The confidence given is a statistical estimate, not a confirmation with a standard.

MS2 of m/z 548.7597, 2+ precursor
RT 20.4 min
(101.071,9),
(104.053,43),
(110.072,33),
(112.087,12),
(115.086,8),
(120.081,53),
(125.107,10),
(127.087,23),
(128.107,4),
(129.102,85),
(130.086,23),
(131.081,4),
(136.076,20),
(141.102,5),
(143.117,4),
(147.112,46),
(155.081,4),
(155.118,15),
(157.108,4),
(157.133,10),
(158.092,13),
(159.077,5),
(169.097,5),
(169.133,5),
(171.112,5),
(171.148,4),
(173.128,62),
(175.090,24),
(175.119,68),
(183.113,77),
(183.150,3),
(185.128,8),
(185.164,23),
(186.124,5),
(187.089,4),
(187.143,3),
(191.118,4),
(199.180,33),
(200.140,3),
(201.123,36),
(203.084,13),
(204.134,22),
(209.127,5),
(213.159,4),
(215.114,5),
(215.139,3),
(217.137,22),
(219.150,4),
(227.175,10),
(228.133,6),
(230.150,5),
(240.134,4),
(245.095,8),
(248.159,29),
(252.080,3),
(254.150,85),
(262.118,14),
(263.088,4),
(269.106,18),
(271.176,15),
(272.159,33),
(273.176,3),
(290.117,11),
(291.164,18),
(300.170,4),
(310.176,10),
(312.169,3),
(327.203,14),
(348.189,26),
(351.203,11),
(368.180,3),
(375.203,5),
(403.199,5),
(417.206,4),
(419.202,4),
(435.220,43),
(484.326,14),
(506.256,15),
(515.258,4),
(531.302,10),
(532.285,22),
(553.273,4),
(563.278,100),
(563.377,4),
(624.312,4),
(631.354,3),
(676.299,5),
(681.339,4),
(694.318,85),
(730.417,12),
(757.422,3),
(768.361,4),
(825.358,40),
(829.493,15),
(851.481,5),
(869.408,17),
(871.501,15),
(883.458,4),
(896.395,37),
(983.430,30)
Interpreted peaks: 147.112 y_1, 204.134 y_2, 291.164 y_3, 348.189 y_4, 435.220 y_5, 506.256 y_6, 563.278 y_7, 694.318 y_8, 825.358 y_9, 896.395 y_10, 983.430 y_11, 201.123 b_2, 272.159 b_3, 403.199 b_4, 129.102 y_1-H2O, 130.086 y_1-NH3, 186.124 y_2-H2O, 417.206 y_5-H2O, 676.299 y_8-H2O, 183.113 b_2-H2O, 254.150 b_3-H2O, 173.128 a_2, 375.203 a_4, 131.081 int. SA-CO, 159.077 int. SA, 175.090 int. AM-CO, 203.084 int. AM, 263.088 int. MM, 290.117 int. SAM, 104.053 immonium M
Putative peptide: LSAMMGASGSGK, probability 0.99
Modified residues: none
Calculated monoisotopic mass: 1095.5053 Da
Precursor mass error: -0.4 ppm
Share of listed intensity explained: 57%
Backbone bonds with an ion: 11 of 11
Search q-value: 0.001
Precursor neutral mass: 1095.505 Da
Residues the ladder does not order: none

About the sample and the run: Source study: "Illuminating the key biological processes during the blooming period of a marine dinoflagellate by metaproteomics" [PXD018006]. Material from Prorocentrum donghaiense was analysed. Experimental condition: material: cells (field phytoplankton); setting: coastal sea, dinoflagellate bloom area; extract: tryptic peptides, high-pH reversed-phase fraction. The digest was prepared with trypsin. Note that the data were acquired on Q Exactive HF with HCD fragmentation.